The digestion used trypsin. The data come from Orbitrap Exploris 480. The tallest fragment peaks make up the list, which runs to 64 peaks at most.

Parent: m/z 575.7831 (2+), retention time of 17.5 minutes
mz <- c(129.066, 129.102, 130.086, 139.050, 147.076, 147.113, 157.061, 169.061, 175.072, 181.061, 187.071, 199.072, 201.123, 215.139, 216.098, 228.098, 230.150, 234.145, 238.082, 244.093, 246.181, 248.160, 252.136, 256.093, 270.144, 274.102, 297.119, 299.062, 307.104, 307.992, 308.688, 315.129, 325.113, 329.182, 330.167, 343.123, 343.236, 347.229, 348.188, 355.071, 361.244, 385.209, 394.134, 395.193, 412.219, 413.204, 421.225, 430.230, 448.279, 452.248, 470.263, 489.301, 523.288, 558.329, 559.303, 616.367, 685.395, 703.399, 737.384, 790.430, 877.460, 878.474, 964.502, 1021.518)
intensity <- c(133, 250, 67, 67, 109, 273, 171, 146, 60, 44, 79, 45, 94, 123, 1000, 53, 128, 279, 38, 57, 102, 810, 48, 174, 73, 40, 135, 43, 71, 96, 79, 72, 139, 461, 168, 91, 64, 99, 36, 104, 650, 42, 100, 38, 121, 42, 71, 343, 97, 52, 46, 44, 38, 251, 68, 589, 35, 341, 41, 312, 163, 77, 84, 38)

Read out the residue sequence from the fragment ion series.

Precursor at m/z 575.7831 and 2+, hence neutral mass 1149.552 Da.

y series from the C-terminal end, starting value H2O + H+ (19.018):
y1 147.113: +128.095 = K
y2 234.145: +87.032 = S
y3 347.229: +113.084 = L/I
y4 448.279: +101.050 = T
y6 616.367: +168.088 = a gap, perhaps A + P
y7 703.399: +87.032 = S
y8 790.430: +87.031 = S
y9 877.460: +87.030 = S
y10 964.502: +87.042 = S
y11 1021.518: +57.016 = G
Last y ion to MH+: 129.04 = E

b series from the N-terminal end, starting value H+ (1.007):
b ion 187.071: +186.064 = a gap, perhaps W, or A + D, or E + G
b ion 274.102: +87.031 = S

Combined: EGSSSS<168.088>TLSK. These steps give only the mass of each gap. L stands for leucine or isoleucine, which have the same mass.

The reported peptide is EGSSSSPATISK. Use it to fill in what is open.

168.088 = PA (calculated 168.090)
Whole peptide: calculated 1149.551 Da, measured 1149.552.

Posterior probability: 99%
Interpreted peaks: 129.102 (y_1-H2O), 130.086 (y_1-NH3), 147.113 (y_1), 169.061 (b_2-H2O), 187.071 (b_2), 234.145 (y_2), 252.136 (int. PAT-H2O), 256.093 (b_3-H2O), 270.144 (int. PAT), 274.102 (b_3), 308.688 (y_6(2+)), 343.123 (b_4-H2O), 347.229 (y_3), 430.230 (y_9-H2O(2+)), 448.279 (y_4), 470.263 (int. PATIS), 616.367 (y_6), 685.395 (y_7-H2O), 703.399 (y_7), 790.430 (y_8), 877.460 (y_9), 964.502 (y_10), 1021.518 (y_11)